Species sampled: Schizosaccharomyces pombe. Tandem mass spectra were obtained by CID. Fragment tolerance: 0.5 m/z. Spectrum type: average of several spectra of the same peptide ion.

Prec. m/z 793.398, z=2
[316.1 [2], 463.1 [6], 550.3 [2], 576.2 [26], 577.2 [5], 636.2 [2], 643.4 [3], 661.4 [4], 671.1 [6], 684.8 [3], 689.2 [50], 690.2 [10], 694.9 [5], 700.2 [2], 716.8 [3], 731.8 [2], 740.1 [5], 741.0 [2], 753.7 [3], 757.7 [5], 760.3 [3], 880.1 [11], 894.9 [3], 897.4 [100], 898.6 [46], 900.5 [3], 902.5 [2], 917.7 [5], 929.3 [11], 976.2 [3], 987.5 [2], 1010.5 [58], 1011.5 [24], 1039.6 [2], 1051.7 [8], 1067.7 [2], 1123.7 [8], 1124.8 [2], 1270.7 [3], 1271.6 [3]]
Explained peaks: {"b3": 316.1, "b4": 463.1, "y4": 550.3, "b5": 576.2, "b5 iso1": 577.2, "a6": 661.4, "b6": 689.2, "b6 iso1": 690.2, "y7": 897.4, "y7 iso1": 898.6, "y8": 1010.5, "y8 iso1": 1011.5, "y9": 1123.7, "y9 iso1": 1124.8, "y10": 1270.7, "y10 iso1": 1271.6}
Assignment: DAEFILPSYFDIR
P(correct): 0.99
Mods: none
Chemical formula: C75H108N16O22
Explained intensity: 78%
Cleavages seen: 5 of 12
Stretches of unproven order: D1-E3, P7-Y9, F10-R13